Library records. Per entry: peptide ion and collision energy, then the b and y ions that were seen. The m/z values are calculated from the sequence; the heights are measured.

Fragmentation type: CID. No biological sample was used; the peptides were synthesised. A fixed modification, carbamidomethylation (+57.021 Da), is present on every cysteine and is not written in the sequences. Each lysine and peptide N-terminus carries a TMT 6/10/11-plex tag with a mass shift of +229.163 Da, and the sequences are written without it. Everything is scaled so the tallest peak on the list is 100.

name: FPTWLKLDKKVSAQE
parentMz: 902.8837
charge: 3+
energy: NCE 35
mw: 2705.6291
         m/z       RA (%)        label
     377.239         25.6           b1
     474.291          1.3           b2
     575.339          9.0           b3
     616.384         12.8         b6++
     624.390         37.2         y7++
     672.926          9.0         b7++
     681.903          5.1         y8++
     730.439         44.9         b8++
     738.445          5.1         y9++
     761.418          5.1           b4
     874.502          6.4           b5
     890.514          3.8           y6
     909.068          3.8         b9++
     917.074         10.3        y10++
     973.616         14.1        y11++
    1066.656         12.8        y12++
    1087.697         19.2        b10++
    1117.180          3.8        y13++
    1137.231          2.6        b11++
    1165.706        100.0        y14++
    1180.747         11.5        b12++
    1216.266          3.8        b13++
    1231.760          7.7           b6
    1247.772         47.4           y7
    1344.844          3.8           b7
    1362.799          6.4           y8
    1459.871         29.5           b8
    1475.883          5.1           y9

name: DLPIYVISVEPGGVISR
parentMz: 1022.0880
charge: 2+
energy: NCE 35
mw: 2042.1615
         m/z       RA (%)        label
     345.197         41.0           b1
     375.235          1.0           y3
     457.259          2.0         y9++
     458.281         39.0           b2
     474.303          1.0           y4
     531.325          3.0           y5
     555.334         10.0           b3
     588.346          1.0           y6
     668.418         32.0           b4
     685.399        100.0           y7
     814.442         29.0           y8
     831.481         45.0           b5
     913.510         14.0           y9
     930.550         49.0           b6
    1000.542         49.0          y10
    1043.634         31.0           b7
    1113.626         57.0          y11
    1130.666         13.0           b8
    1212.695         39.0          y12
    1229.734          4.0           b9
    1358.777         46.0          b10
    1375.758         33.0          y13
    1488.842          5.0          y14
    1512.851          1.0          b12
    1585.895         89.0          y15
    1668.941          2.0          b14
    1698.979         20.0          y16
    1782.025          2.0          b15
    1869.057          2.0          b16

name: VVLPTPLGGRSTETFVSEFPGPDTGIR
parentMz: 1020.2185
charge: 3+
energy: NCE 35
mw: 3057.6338
         m/z       RA (%)        label
     329.239         13.0           b1
     345.224          1.0           y3
     428.307         24.0           b2
     446.272         46.0           y4
     541.391         27.0           b3
     544.772          2.0        y10++
     610.390          5.0        b10++
     638.444          2.0           b4
     653.906          1.0        b11++
     658.352          2.0           y6
     704.430          2.0        b12++
     711.357          1.0        y13++
     715.373          3.0           y7
     739.492          8.0           b5
     768.951         14.0        b13++
     812.426         24.0           y8
     819.475          4.0        b14++
     876.926          1.0        y16++
     893.009         10.0        b15++
     920.442          1.0        y17++
     942.543         11.0        b16++
     949.628          4.0           b7
     959.495         22.0           y9
     986.059          9.0        b17++
     998.492          8.0        y18++
    1006.650          2.0           b8
    1050.581         44.0        b18++
    1055.514          2.0        y20++
    1063.671          1.0           b9
    1088.537          3.0          y10
    1124.115         37.0        b19++
    1160.582          9.0        y22++
    1172.641          2.0        b20++
    1175.569         10.0          y11
    1201.152          5.0        b21++
    1211.106          1.0        y23++
    1249.678          3.0        b22++
    1259.632        100.0        y24++
    1274.638          5.0          y12
    1306.804          2.0          b11
    1307.192         87.0        b23++
    1316.174         36.0        y25++
    1357.716          8.0        b24++
    1365.708         79.0        y26++
    1386.226          4.0        b25++
    1407.852          1.0          b12
    1421.706          4.0          y13
    1442.768         13.0        b26++
    1522.754          9.0          y14
    1651.796          1.0          y15
    1752.844          2.0          y16
    1839.876          3.0          y17
    1884.079          1.0          b16

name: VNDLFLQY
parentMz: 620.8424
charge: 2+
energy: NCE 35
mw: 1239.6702
         m/z       RA (%)        label
     310.140         15.8           y2
     329.239          1.3           b1
     423.224         10.5           y3
     558.308          1.3           b3
     570.292          5.3           y4
     671.393         18.4           b4
     818.461        100.0           b5
     931.545         43.4           b6
    1059.604          3.9           b7

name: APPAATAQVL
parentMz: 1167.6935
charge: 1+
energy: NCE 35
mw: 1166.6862
         m/z       RA (%)        label
     566.350          3.0           b4
     637.387         15.0           b5
     738.435          7.0           b6
     770.441          1.0           y8
     809.472          9.0           b7
     867.493        100.0           y9
     937.530         29.0           b8
    1036.599         44.0           b9

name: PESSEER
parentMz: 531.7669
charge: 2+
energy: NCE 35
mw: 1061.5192
         m/z       RA (%)        label
     175.119         13.0           y1
     304.162         70.0           y2
     433.204          3.0           y3
     456.266         20.0           b2
     520.236          7.0           y4
     543.298          6.0           b3
     607.268         17.0           y5
     630.330          8.0           b4
     736.311          2.0           y6
     759.372        100.0           b5
     888.415         31.0           b6